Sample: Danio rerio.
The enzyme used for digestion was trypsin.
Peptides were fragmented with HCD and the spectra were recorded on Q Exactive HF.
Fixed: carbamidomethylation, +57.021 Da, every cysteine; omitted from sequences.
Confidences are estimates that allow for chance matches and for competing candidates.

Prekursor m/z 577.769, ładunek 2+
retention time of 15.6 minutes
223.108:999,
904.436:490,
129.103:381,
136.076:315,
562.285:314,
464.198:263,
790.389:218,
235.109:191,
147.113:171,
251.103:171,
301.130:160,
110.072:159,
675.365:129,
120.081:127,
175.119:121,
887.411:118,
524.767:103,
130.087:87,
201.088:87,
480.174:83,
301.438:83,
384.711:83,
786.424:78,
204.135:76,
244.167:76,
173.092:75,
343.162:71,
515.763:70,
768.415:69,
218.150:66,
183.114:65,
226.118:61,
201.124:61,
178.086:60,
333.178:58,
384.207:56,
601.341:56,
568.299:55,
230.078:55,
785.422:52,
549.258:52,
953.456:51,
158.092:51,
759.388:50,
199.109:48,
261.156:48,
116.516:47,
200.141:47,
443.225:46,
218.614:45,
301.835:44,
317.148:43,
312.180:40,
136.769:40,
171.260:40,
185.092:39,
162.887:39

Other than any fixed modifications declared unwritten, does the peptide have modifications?
Nope.

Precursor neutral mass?
By the relation M = (m/z − 1.00728) × 2, M is 1153.523 Da.

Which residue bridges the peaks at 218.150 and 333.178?
The match is aspartate (D): gap 115.028, residue mass 115.027.

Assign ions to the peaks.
{"y1+": 147.113, "y2+": 218.150, "y3+": 333.178, "y5+": 562.285, "y6+": 675.365, "y7+": 790.389, "y8+": 904.436, "b2+": 251.103, "b4+": 480.174, "y1-H2O+": 129.103, "y1-NH3+": 130.087, "y2-H2O+": 200.141, "y2-NH3+": 201.124, "y4-H2O+": 443.225, "y8-NH3+": 887.411, "a2+": 223.108, "int ND": 230.078, "int NDI": 343.162, "Y immonium": 136.076}

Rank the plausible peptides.
1. SYNDITQDAK (confidence 0.99)

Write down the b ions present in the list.
b2 and b4.

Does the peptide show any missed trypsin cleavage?
Missed sites: 0.

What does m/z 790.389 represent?
The ion observed at m/z 790.389 is y7+. It represents the last 7 residues (DITQDAK), charge 1+.